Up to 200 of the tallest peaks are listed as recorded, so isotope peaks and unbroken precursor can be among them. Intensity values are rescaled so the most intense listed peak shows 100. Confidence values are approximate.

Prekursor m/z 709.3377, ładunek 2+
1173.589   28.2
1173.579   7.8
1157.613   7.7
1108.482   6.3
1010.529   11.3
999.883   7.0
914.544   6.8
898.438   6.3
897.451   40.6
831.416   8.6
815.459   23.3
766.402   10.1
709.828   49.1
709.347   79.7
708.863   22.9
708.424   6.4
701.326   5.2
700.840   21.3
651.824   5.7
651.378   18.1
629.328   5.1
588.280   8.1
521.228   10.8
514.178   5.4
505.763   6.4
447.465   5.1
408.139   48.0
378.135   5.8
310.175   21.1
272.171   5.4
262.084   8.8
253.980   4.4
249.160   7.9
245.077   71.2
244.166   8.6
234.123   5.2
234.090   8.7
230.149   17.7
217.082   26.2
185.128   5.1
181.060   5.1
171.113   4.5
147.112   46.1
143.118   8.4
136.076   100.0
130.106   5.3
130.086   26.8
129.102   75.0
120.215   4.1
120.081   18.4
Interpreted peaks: 147.112 [y1 +K], 310.175 [y2 +Y], 651.378 [y5 +KNV], 766.402 [y6 +D], 897.451 [y7 +M], 1010.529 [y8 +I], 505.763 [y8^2+], 1173.589 [y9 +Y], 651.824 [y10^2+ +E], 245.077 [b2 +DE], 408.139 [b3 +Y], 521.228 [b4 +I], 1108.482 [b9], 129.102 [y1-18], 130.086 [y1-17], 217.082 [a2], 136.076 [imm Y], 130.106 [y1-18 M+1]
Call: DEYIMDKNVYK
Certainty: 99%
Lower-ranked matches: none close
Elemental formula: C63H96N14O21S
Precursor error: +0.9 ppm
Cleavages seen: 8 of 10
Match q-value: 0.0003
Protein: Uncharacterized protein (NEMVEDRAFT_v1g247512, A7SUN8)
Observed mass: 1416.661 Da
Order taken from the database: K7-V9

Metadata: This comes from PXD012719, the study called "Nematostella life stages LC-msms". The specimen is from Nematostella vectensis. Proteins were digested with trypsin. The data come from Q Exactive. Fragment m/z values are singly charged equivalents where a charge could be assigned, and as recorded otherwise.